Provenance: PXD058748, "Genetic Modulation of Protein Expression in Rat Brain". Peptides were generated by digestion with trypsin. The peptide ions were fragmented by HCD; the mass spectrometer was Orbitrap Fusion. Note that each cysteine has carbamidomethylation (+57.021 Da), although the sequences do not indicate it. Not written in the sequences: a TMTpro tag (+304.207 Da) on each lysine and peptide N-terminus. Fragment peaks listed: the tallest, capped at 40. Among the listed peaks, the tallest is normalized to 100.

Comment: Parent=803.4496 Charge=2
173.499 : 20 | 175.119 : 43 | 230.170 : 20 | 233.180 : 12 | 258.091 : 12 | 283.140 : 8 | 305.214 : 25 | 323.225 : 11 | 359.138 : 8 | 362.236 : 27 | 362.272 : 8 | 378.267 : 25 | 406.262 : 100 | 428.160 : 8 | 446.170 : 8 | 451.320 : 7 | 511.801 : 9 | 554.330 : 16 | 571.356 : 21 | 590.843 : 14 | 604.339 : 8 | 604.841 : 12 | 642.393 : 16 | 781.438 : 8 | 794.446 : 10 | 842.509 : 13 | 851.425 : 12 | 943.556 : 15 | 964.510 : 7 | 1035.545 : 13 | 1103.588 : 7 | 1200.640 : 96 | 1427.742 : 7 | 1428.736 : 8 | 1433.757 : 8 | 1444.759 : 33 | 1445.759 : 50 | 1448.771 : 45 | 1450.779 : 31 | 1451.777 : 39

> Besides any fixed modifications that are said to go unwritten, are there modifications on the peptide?
Modifications to report: none.

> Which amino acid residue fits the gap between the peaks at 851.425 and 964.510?
For a gap of 113.085, the match is leucine or isoleucine (L/I), with residue mass 113.084.

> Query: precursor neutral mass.
With 1.00728 as the proton mass, (m/z − 1.00728) × 2 = 1604.885 Da.

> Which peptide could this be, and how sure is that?
TPCTSIAPSLVR
Match probability: 99%
Not ruled out: -

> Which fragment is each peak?
175.119 y1 +R, 571.356 y5, 642.393 y6 +A, 842.509 y8 +SI, 943.556 y9 +T, 1103.588 y10 +C, 1200.640 y11 +P, 406.262 b1 +T, 851.425 b5, 964.510 b6 +I, 1035.545 b7 +A, 554.330 y5-NH3, 378.267 a1, 794.446 prec-H2O++, 258.091 int PC, 359.138 int PCT, 446.170 int PCTS, 305.214 whole tag